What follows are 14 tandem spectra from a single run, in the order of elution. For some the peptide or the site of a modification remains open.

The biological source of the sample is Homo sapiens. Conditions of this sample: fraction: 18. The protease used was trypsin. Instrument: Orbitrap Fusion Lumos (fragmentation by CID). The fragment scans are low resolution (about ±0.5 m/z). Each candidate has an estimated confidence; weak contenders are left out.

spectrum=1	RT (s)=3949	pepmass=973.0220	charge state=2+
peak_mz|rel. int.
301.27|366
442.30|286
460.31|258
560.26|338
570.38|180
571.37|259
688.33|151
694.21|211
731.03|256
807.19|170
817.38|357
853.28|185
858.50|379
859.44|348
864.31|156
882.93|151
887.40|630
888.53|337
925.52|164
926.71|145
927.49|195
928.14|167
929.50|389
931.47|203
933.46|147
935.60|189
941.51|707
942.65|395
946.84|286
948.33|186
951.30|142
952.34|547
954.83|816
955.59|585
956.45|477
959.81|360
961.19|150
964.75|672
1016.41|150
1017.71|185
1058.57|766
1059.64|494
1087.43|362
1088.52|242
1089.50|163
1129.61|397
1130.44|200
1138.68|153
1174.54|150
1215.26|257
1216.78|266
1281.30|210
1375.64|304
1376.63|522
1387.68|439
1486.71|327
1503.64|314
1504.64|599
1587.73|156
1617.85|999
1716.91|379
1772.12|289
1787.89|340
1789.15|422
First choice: (+229.16)-VIQC(+57.02)QAEAQEVTIAR
Posterior probability: 0.99
Intensity explained: 30%
Fragment ions: a1 301.27, b2 442.30, y4 460.31, b3 570.38, y6 or y12^2 688.33, b5 858.50, y8 887.40, y8 M+1 888.53, b6 929.50, y9 1016.41, b7 1058.57, b7 M+1 1059.64, y10 1087.43, y10 M+1 1088.52, b8 1129.61, b8 M+1 1130.44, y12 1375.64, y13 1503.64

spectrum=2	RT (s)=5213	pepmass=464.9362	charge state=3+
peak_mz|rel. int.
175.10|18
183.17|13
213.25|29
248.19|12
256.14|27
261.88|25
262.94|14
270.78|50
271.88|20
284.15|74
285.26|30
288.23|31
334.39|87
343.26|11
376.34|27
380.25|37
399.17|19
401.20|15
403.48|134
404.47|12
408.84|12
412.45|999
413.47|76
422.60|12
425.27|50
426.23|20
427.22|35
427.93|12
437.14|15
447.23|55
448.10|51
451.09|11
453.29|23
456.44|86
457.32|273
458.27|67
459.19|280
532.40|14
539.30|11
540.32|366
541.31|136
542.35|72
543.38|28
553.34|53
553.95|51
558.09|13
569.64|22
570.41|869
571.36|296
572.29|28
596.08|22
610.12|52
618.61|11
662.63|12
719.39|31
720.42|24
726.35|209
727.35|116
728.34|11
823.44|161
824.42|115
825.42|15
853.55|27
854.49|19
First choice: (+229.16)-LNIPWN(+0.98)HIR
Posterior probability: 0.98
Intensity explained: 74%
Fragment ions: y3^2 213.25, y4^2 270.78, y2 288.23, b4^2 334.39, y6^2 412.45, y3 425.27, y3 M+1 426.23, b2 457.32, b2 M+1 458.27, precursor-H2O^3 459.19, y4 540.32, y4 M+1 541.31, b3 570.41, b3 M+1 571.36, y5 726.35, y5 M+1 727.35, y6 823.44, b5 853.55, b5 M+1 854.49

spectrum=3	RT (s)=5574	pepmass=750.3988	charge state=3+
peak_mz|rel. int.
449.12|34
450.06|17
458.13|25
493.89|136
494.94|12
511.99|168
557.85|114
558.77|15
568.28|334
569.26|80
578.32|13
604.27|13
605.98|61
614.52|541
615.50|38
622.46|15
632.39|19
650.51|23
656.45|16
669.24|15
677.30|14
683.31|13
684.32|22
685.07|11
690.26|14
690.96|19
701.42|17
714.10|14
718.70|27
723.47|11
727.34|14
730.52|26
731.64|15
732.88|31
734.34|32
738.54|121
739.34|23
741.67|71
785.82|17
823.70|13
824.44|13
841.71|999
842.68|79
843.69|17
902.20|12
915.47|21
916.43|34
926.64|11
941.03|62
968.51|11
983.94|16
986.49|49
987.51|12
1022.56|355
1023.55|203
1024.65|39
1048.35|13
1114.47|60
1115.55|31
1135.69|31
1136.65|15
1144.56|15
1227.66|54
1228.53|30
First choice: (+229.16)-NSFSSYAQLPK(+229.16)PTSTY
Posterior probability: 0.90
Intensity explained: 74%
Fragment ions: b7^2 493.89, y7^2 511.99, b8^2 557.85, y5 568.28, y5 M+1 569.26, b9^2 614.52, b5-H2O 734.34, b11^2 841.71, b6 915.47, b7 986.49, b7 M+1 987.51, y7 1022.56, y7 M+1 1023.55, b8 1114.47, b8 M+1 1115.55, y8 1135.69, y8 M+1 1136.65, b9 1227.66, b9 M+1 1228.53

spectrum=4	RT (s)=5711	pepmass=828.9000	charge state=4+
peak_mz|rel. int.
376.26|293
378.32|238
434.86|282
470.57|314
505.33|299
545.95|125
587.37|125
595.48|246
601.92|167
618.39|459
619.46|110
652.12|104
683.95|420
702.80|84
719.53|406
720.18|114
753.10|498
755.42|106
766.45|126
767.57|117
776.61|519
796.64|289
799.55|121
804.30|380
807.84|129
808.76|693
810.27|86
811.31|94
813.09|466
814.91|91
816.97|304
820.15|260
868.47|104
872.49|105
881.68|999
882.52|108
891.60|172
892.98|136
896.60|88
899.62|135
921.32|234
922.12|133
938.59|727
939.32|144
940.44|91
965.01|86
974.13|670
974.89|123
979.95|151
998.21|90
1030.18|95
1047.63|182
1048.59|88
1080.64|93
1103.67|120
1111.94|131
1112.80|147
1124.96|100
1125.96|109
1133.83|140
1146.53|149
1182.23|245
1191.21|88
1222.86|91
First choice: (+229.16)-K(+229.16)PDC(+57.02)DDWESGLNAM(+15.99)EC(+47.98)ALHLEK(+229.16)
Posterior probability: 0.90
Intensity explained: 54%
Fragment ions: y1 376.26, y4^2 378.32, y5^2 434.86, y6^2 470.57, y2 505.33, y7^2 545.95, b1 587.37, b6^2 595.48, y3 618.39, y3 M+1 619.46, y9^2 683.95, y10^2 719.53, b8^2 753.10, y4 755.42, y11^2 776.61, b9^2 796.64, b3 799.55, y5 868.47, b11^2 881.68, b12^2 938.59, b13^2 974.13, b14^2 1047.63, b15^2 1111.94

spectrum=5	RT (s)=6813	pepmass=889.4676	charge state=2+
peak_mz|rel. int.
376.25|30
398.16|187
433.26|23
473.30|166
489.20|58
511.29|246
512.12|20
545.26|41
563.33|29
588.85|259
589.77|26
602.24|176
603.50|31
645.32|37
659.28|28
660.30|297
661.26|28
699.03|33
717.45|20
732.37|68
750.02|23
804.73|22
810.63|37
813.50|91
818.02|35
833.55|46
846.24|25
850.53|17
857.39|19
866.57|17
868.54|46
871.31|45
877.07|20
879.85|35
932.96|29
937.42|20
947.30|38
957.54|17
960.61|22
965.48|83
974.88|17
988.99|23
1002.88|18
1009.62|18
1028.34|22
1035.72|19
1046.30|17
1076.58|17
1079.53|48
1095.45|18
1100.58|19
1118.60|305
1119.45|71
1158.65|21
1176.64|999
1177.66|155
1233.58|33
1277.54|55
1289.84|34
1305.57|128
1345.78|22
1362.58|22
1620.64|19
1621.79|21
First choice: (+229.16)-WEN(+0.98)GTFPGWPK(+229.16)
Posterior probability: 0.99
Intensity explained: 29%
Fragment ions: y1 376.25, y2 473.30, b2 545.26, y3 659.28, b3 660.30, b3 M+1 661.26, y5 813.50, y6 960.61, b6 965.48, y8-H2O 1100.58, y8 1118.60, y9 1233.58, a9 1277.54, b9 1305.57, y10 1362.58

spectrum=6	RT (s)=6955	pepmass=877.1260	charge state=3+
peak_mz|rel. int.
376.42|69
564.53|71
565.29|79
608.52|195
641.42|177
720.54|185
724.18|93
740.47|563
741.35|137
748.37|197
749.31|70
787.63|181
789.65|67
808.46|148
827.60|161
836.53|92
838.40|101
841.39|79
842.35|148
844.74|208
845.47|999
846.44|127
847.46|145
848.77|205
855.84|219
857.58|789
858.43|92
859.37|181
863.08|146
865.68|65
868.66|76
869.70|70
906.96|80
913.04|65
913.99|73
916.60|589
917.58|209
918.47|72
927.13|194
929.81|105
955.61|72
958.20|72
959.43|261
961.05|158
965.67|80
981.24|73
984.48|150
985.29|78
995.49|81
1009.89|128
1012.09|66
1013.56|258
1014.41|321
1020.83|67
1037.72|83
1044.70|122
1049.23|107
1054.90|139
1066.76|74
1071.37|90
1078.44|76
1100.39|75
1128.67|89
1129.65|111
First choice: (+229.16)-LITYPVPGNDDSPLAVHLYC(+57.02)R
Posterior probability: 0.99
Intensity explained: 30%
Fragment ions: y10^2 608.52, b10-H2O^2 641.42, b4 720.54, y5 748.37, y5 M+1 749.31, y6 847.46, y15^2 857.58, y16^2 906.96, b6 916.60, b6 M+1 917.58, y17^2 955.61, b7 or y8-H2O 1013.56, b18^2 1066.76, y9 1128.67

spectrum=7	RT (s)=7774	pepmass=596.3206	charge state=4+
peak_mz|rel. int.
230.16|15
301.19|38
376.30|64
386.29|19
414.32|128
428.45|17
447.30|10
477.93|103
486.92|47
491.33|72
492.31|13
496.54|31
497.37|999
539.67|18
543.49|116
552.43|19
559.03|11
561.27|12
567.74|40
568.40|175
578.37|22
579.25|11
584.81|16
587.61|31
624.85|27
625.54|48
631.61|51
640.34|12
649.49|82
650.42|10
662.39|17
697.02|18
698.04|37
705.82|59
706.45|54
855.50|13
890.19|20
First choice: (+229.16)-SLDGLASVLYPGC(+57.02)DTLDK(+229.16)
Posterior probability: 0.90
Intensity explained: 23%
Fragment ions: y1 376.30, b8-H2O^2 477.93, y2 491.33, y2 M+1 492.31, b9^2 543.49, y8^2 567.74, b10^2 624.85, y9^2 649.49, y10^2 705.82

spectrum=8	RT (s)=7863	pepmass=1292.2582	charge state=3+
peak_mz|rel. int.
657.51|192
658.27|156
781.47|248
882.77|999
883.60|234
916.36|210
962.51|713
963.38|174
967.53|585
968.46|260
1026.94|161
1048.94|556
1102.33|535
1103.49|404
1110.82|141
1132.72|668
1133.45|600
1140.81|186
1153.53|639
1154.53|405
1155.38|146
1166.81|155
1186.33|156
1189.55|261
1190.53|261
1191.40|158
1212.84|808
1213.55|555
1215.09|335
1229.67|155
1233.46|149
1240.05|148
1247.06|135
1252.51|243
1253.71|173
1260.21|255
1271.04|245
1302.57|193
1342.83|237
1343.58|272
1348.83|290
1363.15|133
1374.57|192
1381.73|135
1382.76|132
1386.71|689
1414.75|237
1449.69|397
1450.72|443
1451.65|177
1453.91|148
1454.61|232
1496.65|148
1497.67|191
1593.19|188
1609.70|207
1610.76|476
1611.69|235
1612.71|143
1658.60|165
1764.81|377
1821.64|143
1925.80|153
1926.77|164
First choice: (+229.16)-VETNQDWSLM(+15.99)C(+57.02)PNEC(+57.02)PGLDEVWGEEFEK(+229.16) selected as M+2
Posterior probability: 0.85
Competing matches: (+229.16)-VETNQDWSLM(+15.99)C(+57.02)PN(+0.98)EC(+57.02)PGLDEVWGEEFEK(+229.16) selected as M+1 (confidence 0.10)
Intensity explained: 39%
Fragment ions for the leading candidate: y4 781.47, b6 916.36, y14^2 962.51, y6 967.53, y6 M+1 968.46, y15^2 1026.94, y17^2 or b17^2 1132.72, y7 1153.53, y7 M+1 1154.53, b8 1189.55, y18^2 1212.84, y8 1252.51, y8 M+1 1253.71, b9 1302.57, y20^2 1342.83, y9 1381.73, y9 M+1 1382.76, b10 1449.69, b10 M+1 1450.72, b22^2 1453.91, y10 1496.65, b11 or y11 1609.70

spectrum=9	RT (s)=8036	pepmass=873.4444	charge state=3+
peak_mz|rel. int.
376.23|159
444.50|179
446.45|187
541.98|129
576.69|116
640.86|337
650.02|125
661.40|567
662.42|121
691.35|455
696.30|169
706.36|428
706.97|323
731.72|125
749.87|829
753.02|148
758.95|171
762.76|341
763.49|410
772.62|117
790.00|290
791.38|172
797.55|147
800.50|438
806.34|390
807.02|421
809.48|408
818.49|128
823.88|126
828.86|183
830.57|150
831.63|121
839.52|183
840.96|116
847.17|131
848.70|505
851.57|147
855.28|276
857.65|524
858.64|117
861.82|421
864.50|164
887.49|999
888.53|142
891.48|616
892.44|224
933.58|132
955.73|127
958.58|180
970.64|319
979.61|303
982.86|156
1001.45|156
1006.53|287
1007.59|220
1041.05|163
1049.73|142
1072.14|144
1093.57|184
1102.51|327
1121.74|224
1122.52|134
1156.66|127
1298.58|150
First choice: (+229.16)-LEW(+3.99)DGFFSTTVTNPEPMGK(+229.16)
Posterior probability: 0.35
Fragment ions: y1 376.23, b9-H2O^2 650.02, y4 661.40, b11-H2O^2 749.87, b11^2 758.95, b12-H2O^2 800.50, b12^2 809.48, b13-H2O^2 857.65, y6 887.49, y6 M+1 888.53, y7 1001.45, b17^2 1093.57, y8 1102.51, b9-H2O 1298.58

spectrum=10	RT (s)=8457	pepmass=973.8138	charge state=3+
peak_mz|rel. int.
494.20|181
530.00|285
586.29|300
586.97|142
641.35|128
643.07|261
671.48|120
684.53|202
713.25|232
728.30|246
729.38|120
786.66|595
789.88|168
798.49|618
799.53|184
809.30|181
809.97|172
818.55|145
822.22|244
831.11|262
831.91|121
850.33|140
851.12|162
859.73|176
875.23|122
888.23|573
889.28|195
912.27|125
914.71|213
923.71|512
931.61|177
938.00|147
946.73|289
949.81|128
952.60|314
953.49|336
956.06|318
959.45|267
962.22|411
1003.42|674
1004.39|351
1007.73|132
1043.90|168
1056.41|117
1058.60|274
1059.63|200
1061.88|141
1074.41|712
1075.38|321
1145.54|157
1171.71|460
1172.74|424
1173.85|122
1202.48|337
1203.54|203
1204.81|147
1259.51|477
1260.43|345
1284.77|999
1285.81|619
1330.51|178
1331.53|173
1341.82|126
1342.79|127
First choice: (+229.16)-VIEINPYLLGTM(+15.99)AGGAADC(+57.02)SFW(+3.99)ER
Posterior probability: 0.85
Intensity explained: 69%
Fragment ions: y3 494.20, y4 641.35, b4 684.53, y5 728.30, y5 M+1 729.38, b12-H2O^2 786.66, y14^2 789.88, b5 798.49, b5 M+1 799.53, y15^2 818.55, b13^2 831.11, b14^2 859.73, b15^2 or y6 888.23, b16-H2O^2 914.71, b16^2 923.71, y17^2 931.61, y7 1003.42, y7 M+1 1004.39, b18-H2O^2 1007.73, y8-H2O 1056.41, b7 1058.60, b7 M+1 1059.63, y8 1074.41, y8 M+1 1075.38, y9 1145.54, b8 1171.71, b8 M+1 1172.74, y10 1202.48, y10 M+1 1203.54, b21-H2O^2 1204.81, y11 1259.51, y11 M+1 1260.43, b9 1284.77, b9 M+1 1285.81, y12 1330.51, y12 M+1 1331.53, b10 1341.82, b10 M+1 1342.79

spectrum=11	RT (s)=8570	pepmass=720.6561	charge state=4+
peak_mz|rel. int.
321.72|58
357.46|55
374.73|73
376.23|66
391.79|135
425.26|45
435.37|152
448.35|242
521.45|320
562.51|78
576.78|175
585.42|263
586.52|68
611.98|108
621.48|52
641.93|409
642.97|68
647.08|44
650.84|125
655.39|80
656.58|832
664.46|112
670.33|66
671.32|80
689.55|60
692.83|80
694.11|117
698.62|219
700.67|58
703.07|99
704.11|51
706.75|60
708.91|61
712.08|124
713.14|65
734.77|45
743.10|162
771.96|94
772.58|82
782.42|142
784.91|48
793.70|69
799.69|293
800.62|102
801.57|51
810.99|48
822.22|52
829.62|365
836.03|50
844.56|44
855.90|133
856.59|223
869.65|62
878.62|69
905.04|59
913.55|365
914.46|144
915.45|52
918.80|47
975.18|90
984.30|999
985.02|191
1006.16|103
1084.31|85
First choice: (+229.16)-VANQASLPLVDFIIQN(+0.98)GGHLDAK(+229.16)
Posterior probability: 0.85
Intensity explained: 62%
Fragment ions: y1 376.23, y6^2 435.37, y8^2 521.45, y9^2 585.42, b10^2 611.98, y10^2 641.93, y16^3 656.58, y17^3 694.11, y11^2 698.62, b12^2 743.10, y12^2 771.96, b6-H2O 782.42, b13^2 799.69, y13^2 829.62, b14^2 855.90, y6 869.65, b7 913.55, b7 M+1 914.46, y16-H2O^2 975.18, y16^2 984.30, b17^2 1006.16, y18^2 1084.31

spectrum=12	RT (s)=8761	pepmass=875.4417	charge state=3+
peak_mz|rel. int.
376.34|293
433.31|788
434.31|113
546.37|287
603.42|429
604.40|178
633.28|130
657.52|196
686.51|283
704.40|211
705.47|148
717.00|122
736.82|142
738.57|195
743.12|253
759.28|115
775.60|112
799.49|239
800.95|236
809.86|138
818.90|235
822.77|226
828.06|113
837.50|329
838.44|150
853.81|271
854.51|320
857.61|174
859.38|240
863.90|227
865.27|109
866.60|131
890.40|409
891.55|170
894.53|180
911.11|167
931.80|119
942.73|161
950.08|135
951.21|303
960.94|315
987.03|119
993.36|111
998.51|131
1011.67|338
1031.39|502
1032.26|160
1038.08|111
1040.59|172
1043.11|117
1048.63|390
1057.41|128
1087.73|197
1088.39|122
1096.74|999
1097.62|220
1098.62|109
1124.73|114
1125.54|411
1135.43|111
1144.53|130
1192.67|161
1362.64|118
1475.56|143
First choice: (+229.16)-STSQGFC(+47.98)FNILC(+57.02)VGETGIGK(+229.16)
Posterior probability: 0.90
Intensity explained: 45%
Fragment ions: y1 376.34, y2 433.31, y2 M+1 434.31, y3 546.37, y4 603.42, y4 M+1 604.40, b4 633.28, y5-H2O 686.51, y5 704.40, b11^2 738.57, b6 837.50, b6 M+1 838.44, y7 890.40, y7 M+1 891.55, y14^2 894.53, b15^2 960.94, b16^2 1011.67, b18-H2O^2 1087.73, b18^2 1096.74, b8 1135.43, b10 1362.64, b11 1475.56

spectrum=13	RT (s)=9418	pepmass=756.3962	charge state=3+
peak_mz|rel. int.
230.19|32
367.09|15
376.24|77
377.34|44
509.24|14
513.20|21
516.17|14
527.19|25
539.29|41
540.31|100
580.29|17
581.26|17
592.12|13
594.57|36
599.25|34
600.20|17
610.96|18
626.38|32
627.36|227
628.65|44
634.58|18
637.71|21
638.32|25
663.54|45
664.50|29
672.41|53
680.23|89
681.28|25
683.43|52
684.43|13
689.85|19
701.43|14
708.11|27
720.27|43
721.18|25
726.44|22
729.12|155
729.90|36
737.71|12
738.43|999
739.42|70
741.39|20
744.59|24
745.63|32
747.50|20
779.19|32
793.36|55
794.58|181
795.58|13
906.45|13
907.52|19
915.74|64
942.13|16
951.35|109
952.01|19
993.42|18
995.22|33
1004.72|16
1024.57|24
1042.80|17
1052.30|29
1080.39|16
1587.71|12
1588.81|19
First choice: (+229.16)-LINLPEDYSSLINQASNF
Posterior probability: 0.90
Intensity explained: 23%
Fragment ions: b10-H2O^2 672.41, y6 680.23, b4 683.43, b4 M+1 684.43, b11-H2O^2 729.12, y7 793.36, b12^2 794.58, b14^2 915.74, b15^2 951.35, b7 1024.57

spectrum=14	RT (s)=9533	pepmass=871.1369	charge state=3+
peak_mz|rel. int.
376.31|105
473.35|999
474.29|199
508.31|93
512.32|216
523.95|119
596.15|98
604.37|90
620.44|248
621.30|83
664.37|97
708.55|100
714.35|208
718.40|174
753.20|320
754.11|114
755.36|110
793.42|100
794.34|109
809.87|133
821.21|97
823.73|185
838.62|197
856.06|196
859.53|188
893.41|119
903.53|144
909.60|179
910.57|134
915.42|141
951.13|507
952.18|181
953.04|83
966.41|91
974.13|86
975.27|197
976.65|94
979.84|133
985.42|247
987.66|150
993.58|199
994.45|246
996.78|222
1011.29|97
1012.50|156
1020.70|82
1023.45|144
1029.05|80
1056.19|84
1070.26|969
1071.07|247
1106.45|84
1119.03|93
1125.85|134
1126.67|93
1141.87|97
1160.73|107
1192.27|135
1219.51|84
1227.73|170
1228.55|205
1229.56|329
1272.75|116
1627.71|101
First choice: (+229.16)-SFAVGTLAETIQ(+0.98)GLGAASAQFVSR
Posterior probability: 0.70
Competing matches: (+229.16)-PANPPGVLALLDEEC(+57.02)WFPK(+229.16) (confidence 0.05)
Fragment ions for the leading candidate: y4 508.31, b13^2 753.20, y7 794.34, b15^2 838.62, b17^2 909.60, b8 976.65, y10 993.58, y11 1106.45, b23^2 1219.51